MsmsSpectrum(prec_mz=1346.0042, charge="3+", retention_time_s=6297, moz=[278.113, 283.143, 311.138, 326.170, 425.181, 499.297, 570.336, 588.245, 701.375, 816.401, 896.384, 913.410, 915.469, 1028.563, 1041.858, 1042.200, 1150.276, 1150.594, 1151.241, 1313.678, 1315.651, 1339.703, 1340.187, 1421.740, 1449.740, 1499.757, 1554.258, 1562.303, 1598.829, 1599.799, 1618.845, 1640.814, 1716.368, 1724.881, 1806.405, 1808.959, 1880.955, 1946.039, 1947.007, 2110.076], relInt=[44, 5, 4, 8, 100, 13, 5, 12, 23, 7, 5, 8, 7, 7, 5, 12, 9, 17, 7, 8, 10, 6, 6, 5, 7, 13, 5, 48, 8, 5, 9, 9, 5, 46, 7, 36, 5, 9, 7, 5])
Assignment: NYFYPDLPQGYQISQLYHPIVGEGEVIVDMAPGVAR
Confidence in the match: secure, 99%
Modified residues: none | Formula: C186H275N45O54S | Monoisotopic mass: 4034.9877 Da | Error: +0.8 ppm | Matched intensity: 81% | Bond coverage: 18 of 35 | From protein: Aspartyl/glutamyl-tRNA(Asn/Gln) amidotransferase subunit B (gatB, A1B3C9) | Neutral mass: 4034.991 Da | Stretches of unproven order: N1-Y2, P5-D6, P8-Q9, G10-Y11, Q12-Y17, P19-I20, G22-E23, G24-V26, P32-R36
Ions assigned: {"b(2)+": 278.113, "int(YF-CO)": 283.143, "int(YF)": 311.138, "int(PDL)": 326.170, "b(3)+": 425.181, "y(5)+": 499.297, "y(6)+": 570.336, "b(4)+": 588.245, "y(7)+": 701.375, "y(8)+": 816.401, "b(7)-NH3+": 896.384, "b(7)+": 913.410, "y(9)+": 915.469, "y(10)+": 1028.563, "y(13)+": 1313.678, "y(25)++": 1339.703, "y(27)++": 1449.740, "y(15)+": 1499.757, "y(29)++": 1562.303, "y(16)+": 1598.829, "y(30)++": 1618.845, "y(32)-NH3++": 1716.368, "y(32)++": 1724.881, "y(33)++": 1806.405, "y(18)+": 1808.959, "y(19)+": 1946.039}

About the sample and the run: Source species: Paracoccus denitrificans SD1. Experimental condition: material: cells. Digestion was done with trypsin. Acquired on Orbitrap Exploris 480 with HCD.